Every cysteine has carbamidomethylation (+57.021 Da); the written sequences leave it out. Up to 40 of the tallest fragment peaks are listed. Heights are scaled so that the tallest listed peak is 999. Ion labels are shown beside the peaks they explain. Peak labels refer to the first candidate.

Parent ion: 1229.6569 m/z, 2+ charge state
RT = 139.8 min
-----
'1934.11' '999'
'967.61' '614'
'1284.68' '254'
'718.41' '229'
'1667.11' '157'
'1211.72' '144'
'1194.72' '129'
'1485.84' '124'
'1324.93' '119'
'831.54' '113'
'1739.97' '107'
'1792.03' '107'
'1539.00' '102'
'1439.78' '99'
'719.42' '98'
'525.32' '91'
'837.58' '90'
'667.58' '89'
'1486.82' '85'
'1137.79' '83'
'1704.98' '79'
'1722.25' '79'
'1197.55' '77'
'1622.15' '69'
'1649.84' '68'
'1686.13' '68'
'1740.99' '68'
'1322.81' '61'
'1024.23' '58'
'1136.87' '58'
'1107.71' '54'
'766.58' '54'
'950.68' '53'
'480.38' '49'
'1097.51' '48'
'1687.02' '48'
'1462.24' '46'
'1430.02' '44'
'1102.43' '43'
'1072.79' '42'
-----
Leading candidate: none found

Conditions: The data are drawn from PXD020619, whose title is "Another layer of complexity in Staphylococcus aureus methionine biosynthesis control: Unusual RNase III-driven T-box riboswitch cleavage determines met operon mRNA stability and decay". The sample originates from Staphylococcus aureus subsp. aureus str. Newman. Sample details: strain: Newman; material: cells; medium: chemically defined medium without methionine; treatment: methionine addition after methionine deprivation; dose: 10 mM methionine; time: 60 min after methionine addition; method: Orbitrap Elite, label-free. The protease used was trypsin. Peptide fragmentation: CID. Fragment tolerance: 0.5 m/z.